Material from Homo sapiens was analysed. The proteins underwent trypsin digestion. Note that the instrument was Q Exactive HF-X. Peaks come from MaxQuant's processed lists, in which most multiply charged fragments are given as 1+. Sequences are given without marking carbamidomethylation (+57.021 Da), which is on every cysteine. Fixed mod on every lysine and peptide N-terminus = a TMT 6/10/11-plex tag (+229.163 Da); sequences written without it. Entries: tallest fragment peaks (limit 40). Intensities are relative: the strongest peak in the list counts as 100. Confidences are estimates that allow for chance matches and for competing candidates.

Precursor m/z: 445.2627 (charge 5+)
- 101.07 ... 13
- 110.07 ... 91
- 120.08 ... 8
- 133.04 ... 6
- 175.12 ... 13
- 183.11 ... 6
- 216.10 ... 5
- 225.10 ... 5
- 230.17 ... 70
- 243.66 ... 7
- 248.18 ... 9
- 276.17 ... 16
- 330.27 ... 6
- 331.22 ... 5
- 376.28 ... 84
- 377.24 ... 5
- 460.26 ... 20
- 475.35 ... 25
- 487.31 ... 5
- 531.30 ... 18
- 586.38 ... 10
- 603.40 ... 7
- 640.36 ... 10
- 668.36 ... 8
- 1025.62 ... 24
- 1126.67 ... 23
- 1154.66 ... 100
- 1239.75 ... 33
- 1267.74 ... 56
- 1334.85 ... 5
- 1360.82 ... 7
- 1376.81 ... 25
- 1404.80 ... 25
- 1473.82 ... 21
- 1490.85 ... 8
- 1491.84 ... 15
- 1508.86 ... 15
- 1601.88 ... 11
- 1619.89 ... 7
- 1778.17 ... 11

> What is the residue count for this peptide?
It contains 13 residues.

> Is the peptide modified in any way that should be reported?
No, nothing to report.

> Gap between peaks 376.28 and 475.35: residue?
The interval measures 99.07 and matches valine (V), residue mass 99.07.

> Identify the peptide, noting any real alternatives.
TEAHKEIHSQQVK
Confidence in the match: secure, 99%
Could also be: none close

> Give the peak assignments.
376.28 [y1]; 475.35 [y2]; 603.40 [y3]; 331.22 [b1]; 460.26 [b2]; 531.30 [b3]; 668.36 [b4]; 1025.62 [b5]; 1154.66 [b6]; 1267.74 [b7]; 1404.80 [b8]; 1491.84 [b9]; 1619.89 [b10]; 586.38 [y3-NH3]; 1473.82 [b9-H2O]; 1601.88 [b10-H2O]; 640.36 [a4]; 1126.67 [a6]; 1239.75 [a7]; 1376.81 [a8]; 216.10 [internal-SQ]; 225.10 [internal-HS]; 487.31 [internal-KE]; 101.07 [imm(Q)]; 110.07 [imm(H)]; 230.17 [tag ion]